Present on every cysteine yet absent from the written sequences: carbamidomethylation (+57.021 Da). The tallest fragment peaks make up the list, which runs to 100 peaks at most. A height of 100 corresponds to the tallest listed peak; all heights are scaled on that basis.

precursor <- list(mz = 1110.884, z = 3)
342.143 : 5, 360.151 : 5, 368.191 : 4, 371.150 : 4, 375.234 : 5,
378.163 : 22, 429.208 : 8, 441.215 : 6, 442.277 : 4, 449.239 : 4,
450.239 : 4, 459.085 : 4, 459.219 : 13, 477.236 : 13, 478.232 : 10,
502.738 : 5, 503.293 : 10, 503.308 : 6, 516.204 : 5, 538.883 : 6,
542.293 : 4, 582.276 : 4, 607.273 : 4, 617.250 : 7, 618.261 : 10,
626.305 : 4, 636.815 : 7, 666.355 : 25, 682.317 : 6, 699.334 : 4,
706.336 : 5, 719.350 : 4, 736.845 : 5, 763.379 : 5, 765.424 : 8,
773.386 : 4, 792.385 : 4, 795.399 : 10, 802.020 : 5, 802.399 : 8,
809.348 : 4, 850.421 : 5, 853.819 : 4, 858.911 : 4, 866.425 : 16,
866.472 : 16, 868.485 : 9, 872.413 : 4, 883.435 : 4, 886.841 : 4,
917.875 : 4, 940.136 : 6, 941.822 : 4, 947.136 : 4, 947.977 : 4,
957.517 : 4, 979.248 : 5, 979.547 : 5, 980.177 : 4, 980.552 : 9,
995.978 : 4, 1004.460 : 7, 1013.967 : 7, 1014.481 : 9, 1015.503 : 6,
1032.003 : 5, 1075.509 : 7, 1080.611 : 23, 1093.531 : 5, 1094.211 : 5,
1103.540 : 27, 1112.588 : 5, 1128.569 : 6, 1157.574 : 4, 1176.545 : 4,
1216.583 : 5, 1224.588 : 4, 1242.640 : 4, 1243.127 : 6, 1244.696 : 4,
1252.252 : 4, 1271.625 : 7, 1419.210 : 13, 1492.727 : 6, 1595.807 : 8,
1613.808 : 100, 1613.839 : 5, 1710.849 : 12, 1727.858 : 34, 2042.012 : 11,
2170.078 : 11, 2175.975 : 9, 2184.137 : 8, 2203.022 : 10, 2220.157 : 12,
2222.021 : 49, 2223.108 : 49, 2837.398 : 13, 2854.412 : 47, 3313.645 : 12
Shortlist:
* EFTVPGSQSAATISNLNPGTDYTITVYAVTGR (very likely, 90%)
Formula: C146H228N38O51 | Calculated mass: 3329.6416 Da | Intensity explained: 44% | From protein: Fibronectin type-III domain-containing protein (GSONMT00031281001, A0A060YSA7) | Protein positions: 56-87 | Precursor neutral mass: 3329.630 Da
What each peak is: {"360.15": "b(3)-H2O", "378.16": "b(3)", "429.21": "int SNLN", "449.24": "a(4)", "459.22": "b(4)-H2O", "477.24": "b(4)", "503.29": "y(5)", "666.36": "y(6)", "765.42": "y(7)", "866.47": "y(8)", "979.55": "y(9)", "1004.46": "b(10)", "1075.51": "b(11)", "1080.61": "y(10)", "1128.57": "y(21)^2", "1176.55": "b(12)", "1243.13": "y(24)^2", "1271.63": "b(13)-H2O", "1419.21": "y(28)-NH3^2", "1595.81": "y(15)-H2O", "1613.81": "y(15)", "1710.85": "y(16)-NH3", "1727.86": "y(16)", "2042.01": "y(19)", "2837.40": "y(28)-NH3", "2854.41": "y(28)"}

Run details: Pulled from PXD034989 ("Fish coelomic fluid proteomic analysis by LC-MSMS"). The proteins had been digested by trypsin. MS/MS acquired on timsTOF Pro.